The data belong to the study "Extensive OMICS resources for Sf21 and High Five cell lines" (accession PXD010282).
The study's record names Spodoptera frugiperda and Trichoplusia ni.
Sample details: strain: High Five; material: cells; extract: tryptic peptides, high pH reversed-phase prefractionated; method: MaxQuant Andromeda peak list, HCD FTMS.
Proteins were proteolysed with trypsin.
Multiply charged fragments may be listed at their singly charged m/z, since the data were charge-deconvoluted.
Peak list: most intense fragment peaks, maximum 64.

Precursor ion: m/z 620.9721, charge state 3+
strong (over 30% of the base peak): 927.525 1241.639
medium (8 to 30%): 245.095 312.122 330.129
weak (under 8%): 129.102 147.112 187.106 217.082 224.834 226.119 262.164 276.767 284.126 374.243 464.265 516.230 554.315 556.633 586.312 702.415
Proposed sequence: [Acetyl]-ATDVSSSPM[Oxidation]PQLQSVQK (prob. 90%)
Theoretical neutral mass: 1859.8935 Da; Precursor error: +0.5 ppm; Intensity explained: 57%; Bond coverage: 7 of 16; Source protein: Lipid storage droplets surface-binding protein 2 isoform X1 (LOC113493424, A0A7E5VFY4); Organism: Trichoplusia ni
Identified fragments:
129.102 → y1-H2O
147.112 → y1
187.106 → a2
217.082 → int(TD)
226.119 → int(PQ)
245.095 → int(PM[Oxidation])
312.122 → b3-H2O
330.129 → b3
374.243 → y3
464.265 → y8++
516.230 → b5
554.315 → y10-CH4SO++
586.312 → y10++
702.415 → y6
927.525 → y8